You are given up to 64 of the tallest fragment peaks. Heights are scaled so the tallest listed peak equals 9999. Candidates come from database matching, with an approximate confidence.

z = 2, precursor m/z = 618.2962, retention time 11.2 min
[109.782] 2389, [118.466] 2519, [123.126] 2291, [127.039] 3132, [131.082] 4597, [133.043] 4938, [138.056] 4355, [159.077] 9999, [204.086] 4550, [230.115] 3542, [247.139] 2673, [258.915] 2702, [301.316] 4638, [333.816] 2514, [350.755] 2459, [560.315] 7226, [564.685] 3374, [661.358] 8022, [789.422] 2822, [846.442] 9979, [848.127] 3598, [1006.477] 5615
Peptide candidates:
  SAAC[Carbamidomethyl]GQTGVQTR [near certain]
Mods: carbamidomethylation on C4
Molecular formula: C47H82N18O19S
Calculated monoisotopic mass: 1234.5724 Da
Intensity explained: 58%
Cleavages seen: 6 of 11
Source protein: Cartilage intermediate layer protein 1 (CILP, O75339)
Specificity: one end was not made by the enzyme
Explained peaks:
| m/z | ion |
|---|---|
| 131.082 | a2 |
| 133.043 | imm. C(cam) |
| 159.077 | b2 |
| 230.115 | b3 |
| 560.315 | y5 |
| 661.358 | y6 |
| 789.422 | y7 |
| 846.442 | y8 |
| 1006.477 | y9 |

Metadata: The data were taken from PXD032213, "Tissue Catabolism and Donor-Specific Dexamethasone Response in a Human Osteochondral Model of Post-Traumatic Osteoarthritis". The sample derives from Homo sapiens. Experimental condition: material: articular cartilage; clinical group: normal (Collins grade 0-1); treatment: no treatment; time: 21 days culture; medium: low-glucose phenol red-free DMEM. The peptides come from proteins digested with trypsin. The instrument was Q Exactive HF-X, and the fragmentation method was HCD.